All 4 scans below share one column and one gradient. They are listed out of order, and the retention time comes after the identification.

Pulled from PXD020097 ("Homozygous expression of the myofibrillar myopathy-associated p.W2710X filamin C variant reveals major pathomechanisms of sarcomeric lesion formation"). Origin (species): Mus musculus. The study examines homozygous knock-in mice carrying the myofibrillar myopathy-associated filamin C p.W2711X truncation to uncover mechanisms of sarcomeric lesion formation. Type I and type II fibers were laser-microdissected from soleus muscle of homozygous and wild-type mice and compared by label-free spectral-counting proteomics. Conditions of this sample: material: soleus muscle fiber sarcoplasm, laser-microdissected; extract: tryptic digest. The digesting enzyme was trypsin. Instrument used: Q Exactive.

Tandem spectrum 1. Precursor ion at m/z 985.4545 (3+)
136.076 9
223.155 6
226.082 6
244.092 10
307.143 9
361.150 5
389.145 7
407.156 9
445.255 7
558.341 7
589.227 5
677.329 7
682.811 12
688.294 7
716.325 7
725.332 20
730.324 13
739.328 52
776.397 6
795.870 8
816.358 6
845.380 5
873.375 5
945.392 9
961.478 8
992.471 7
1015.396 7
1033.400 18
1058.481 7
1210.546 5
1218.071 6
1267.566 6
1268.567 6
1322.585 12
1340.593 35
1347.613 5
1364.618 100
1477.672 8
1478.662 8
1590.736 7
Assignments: 307.143 [y2], 677.329 [y5], 776.397 [y6], 992.471 [y8], 1210.546 [y10], 1267.566 [y11], 1364.618 [y12], 682.811 [y12^2], 961.478 [y17^2], 1218.071 [y21^2], 244.092 [b2], 407.156 [b3], 873.375 [b7], 1033.400 [b8], 1340.593 [b11], 739.328 [b12^2], 1590.736 [b13], 795.870 [b13^2], 226.082 [b2-18], 389.145 [b3-18], 1015.396 [b8-18], 1322.585 [b11-18], 730.324 [b12-18^2], 845.380 [a7], 1477.672 [p^2], 445.255 [int PPLH], 558.341 [int PPLHI], 589.227 [int PGSMSE], 136.076 [imm Y], 1268.567 [y11 13C]
Candidate sequences:
1) ENYLSEHC[+57.0215]PPLHIPGSMSEVQELC[+57.0215]K: 0.99
tR = 68.3 min

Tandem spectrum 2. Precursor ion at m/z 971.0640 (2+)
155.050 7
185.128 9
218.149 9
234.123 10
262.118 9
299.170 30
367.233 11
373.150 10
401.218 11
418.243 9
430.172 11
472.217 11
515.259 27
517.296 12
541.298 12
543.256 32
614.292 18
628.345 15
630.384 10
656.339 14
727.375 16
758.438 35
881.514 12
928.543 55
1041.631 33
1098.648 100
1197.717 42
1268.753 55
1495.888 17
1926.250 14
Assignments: 218.149 [y2], 517.296 [y5], 630.384 [y6], 758.438 [y8], 928.543 [y10], 1041.631 [y11], 1098.648 [y12], 1197.717 [y13], 1268.753 [y14], 185.128 [b2], 299.170 [b3], 543.256 [b6-17], 656.339 [b7-17], 727.375 [b8-17], 234.123 [int NF-28], 262.118 [int NF]
Candidate sequences:
1) LANFGGLAVGLGIGALAEVAK: 0.99
tR = 104.0 min

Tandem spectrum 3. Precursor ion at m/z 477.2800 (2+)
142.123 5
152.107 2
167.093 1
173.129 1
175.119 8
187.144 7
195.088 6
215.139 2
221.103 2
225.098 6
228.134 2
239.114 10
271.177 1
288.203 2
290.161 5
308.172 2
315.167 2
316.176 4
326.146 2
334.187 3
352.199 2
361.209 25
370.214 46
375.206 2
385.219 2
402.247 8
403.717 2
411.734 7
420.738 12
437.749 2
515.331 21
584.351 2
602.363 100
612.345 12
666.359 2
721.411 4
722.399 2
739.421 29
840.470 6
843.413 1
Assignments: 175.119 [y1], 288.203 [y2], 402.247 [y3], 515.331 [y4], 602.363 [y5], 739.421 [y6], 370.214 [y6^2], 840.470 [y7], 420.738 [y7^2], 215.139 [b2], 352.199 [b3], 666.359 [b6], 271.177 [y2-17], 385.219 [y3-17], 584.351 [y5-18], 721.411 [y6-18], 722.399 [y6-17], 361.209 [y6-18^2], 411.734 [y7-18^2], 334.187 [b3-18], 187.144 [a2], 221.103 [int TH-18], 225.098 [int HS], 228.134 [int LN], 239.114 [int TH], 315.167 [int SLN], 326.146 [int THS]
Candidate sequences:
1) LTHSLNIR: 0.99
tR = 26.1 min

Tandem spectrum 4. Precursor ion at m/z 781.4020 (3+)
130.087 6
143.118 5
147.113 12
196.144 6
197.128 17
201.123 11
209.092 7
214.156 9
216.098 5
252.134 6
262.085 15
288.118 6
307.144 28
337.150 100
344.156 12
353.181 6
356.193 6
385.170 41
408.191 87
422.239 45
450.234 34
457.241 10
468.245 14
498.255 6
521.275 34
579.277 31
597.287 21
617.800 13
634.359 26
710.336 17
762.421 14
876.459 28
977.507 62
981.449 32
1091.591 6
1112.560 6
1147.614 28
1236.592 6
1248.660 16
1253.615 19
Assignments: 147.113 [y1], 307.144 [y2], 408.191 [y3], 521.275 [y4], 634.359 [y5], 762.421 [y6], 876.459 [y7], 977.507 [y8], 1147.614 [y10], 1248.660 [y11], 468.245 [b4], 597.287 [b5], 981.449 [b9], 130.087 [y1-17], 252.134 [y4-18^2], 209.092 [b2-18], 337.150 [b3-18], 450.234 [b4-18], 579.277 [b5-18], 216.098 [int TN], 262.085 [int TC[+57.0215]], 288.118 [int TAD], 344.156 [int TNQ], 356.193 [int NQL], 385.170 [int PTAD], 457.241 [int ITNQ], 498.255 [int PTADL]
Candidate sequences:
1) EPQIEPTADLTGITNQLITC[+57.0215]K: 0.99
tR = 87.2 min